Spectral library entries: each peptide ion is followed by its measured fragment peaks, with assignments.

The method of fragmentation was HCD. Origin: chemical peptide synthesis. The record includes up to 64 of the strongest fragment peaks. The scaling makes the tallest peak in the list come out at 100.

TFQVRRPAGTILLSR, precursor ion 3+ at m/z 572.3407
#1 mz 221.129 intens 100 a2
#2 mz 725.437 intens 99 y13-NH3²⁺
#3 mz 129.102 intens 82
#4 mz 120.081 intens 63 immonium F
#5 mz 557.666 intens 63
#6 mz 175.119 intens 63 y1
#7 mz 661.407 intens 43 y12-NH3²⁺
#8 mz 670.894 intens 41 b12²⁺
#9 mz 147.113 intens 36
#10 mz 716.926 intens 34
#11 mz 488.321 intens 33 y4
#12 mz 927.566 intens 33 y9
#13 mz 656.897 intens 29
#14 mz 600.354 intens 28
#15 mz 566.671 intens 28 precursor-NH3³⁺
#16 mz 759.476 intens 26 y7
#17 mz 798.971 intens 25 y14-NH3²⁺
#18 mz 626.361 intens 25
#19 mz 614.352 intens 24 b11²⁺
#20 mz 713.440 intens 23
#21 mz 130.087 intens 22
#22 mz 566.337 intens 21 precursor-H2O³⁺
#23 mz 215.139 intens 21 int. TI
#24 mz 704.420 intens 21
#25 mz 772.425 intens 20
#26 mz 473.248 intens 19
#27 mz 727.437 intens 19 b13²⁺
#28 mz 158.093 intens 19 y1-NH3
#29 mz 394.730 intens 18 b6²⁺
#30 mz 249.123 intens 16 b2
#31 mz 611.873 intens 16 y11-NH3²⁺
#32 mz 375.236 intens 16 y3
#33 mz 110.072 intens 15
#34 mz 260.197 intens 15
#35 mz 529.310 intens 15
#36 mz 716.432 intens 15
#37 mz 542.342 intens 14 y10²⁺
#38 mz 885.516 intens 14 b7
#39 mz 649.389 intens 14
#40 mz 1016.603 intens 13
#41 mz 240.134 intens 13
#42 mz 803.480 intens 13
#43 mz 707.347 intens 13
#44 mz 756.957 intens 12
#45 mz 770.950 intens 12 b14²⁺
#46 mz 779.961 intens 12
#47 mz 601.411 intens 12 y5
#48 mz 136.076 intens 12
#49 mz 245.125 intens 12 y2-NH3
#50 mz 243.133 intens 12
#51 mz 112.087 intens 12 immonium R-NH3
#52 mz 557.809 intens 12 b10²⁺
#53 mz 538.654 intens 10
#54 mz 887.565 intens 10
#55 mz 177.102 intens 9
#56 mz 258.145 intens 9
#57 mz 780.452 intens 9
#58 mz 262.151 intens 9 y2
#59 mz 592.338 intens 9
#60 mz 902.543 intens 8
#61 mz 830.511 intens 8 y8
#62 mz 143.118 intens 8
#63 mz 659.340 intens 8
#64 mz 754.412 intens 8
Reliability: 99%